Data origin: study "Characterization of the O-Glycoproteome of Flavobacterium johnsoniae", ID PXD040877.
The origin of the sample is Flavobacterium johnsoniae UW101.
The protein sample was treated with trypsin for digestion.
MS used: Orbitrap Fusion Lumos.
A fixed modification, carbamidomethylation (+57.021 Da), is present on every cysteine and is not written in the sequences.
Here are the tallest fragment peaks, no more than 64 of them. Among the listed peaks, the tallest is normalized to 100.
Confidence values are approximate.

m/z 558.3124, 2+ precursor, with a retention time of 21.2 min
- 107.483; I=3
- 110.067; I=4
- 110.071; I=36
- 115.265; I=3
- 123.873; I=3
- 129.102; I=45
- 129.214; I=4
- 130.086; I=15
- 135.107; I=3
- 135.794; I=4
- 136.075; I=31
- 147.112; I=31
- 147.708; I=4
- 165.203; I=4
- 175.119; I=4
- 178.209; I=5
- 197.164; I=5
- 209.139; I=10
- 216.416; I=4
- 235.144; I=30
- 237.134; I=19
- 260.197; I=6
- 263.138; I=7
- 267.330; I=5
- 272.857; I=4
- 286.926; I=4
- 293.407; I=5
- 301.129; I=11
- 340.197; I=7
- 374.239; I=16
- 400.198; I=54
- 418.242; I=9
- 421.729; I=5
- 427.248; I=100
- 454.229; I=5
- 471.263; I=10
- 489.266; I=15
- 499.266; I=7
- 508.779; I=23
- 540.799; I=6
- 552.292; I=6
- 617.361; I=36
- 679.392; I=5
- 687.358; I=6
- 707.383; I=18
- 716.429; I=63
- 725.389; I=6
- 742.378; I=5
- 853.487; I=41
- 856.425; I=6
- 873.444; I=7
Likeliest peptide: VYHVKDNLK
Est. probability: 99%
Competing matches: nothing close
Modifications: none; Theoretical neutral mass: 1114.6135 Da; Mass error: -2.9 ppm; Share of listed intensity explained: 80%; Protein match: Molybdopterin molybdenumtransferase (Fjoh_4644, A5FAX6); Location: 213-221; Precursor neutral mass: 1114.610 Da
Identified fragments: 110.071 imm H | 129.102 y1-H2O | 130.086 y1-NH3 | 136.075 imm Y | 147.112 y1 | 209.139 internal HV-CO | 235.144 a2 | 237.134 internal HV | 260.197 y2 | 263.138 b2 | 301.129 internal YH | 374.239 y3 | 400.198 b3 | 418.242 y7-H2O++ | 427.248 y7++ | 489.266 y4 | 499.266 b4 | 508.779 y8++ | 617.361 y5 | 716.429 y6 | 853.487 y7 | 856.425 b7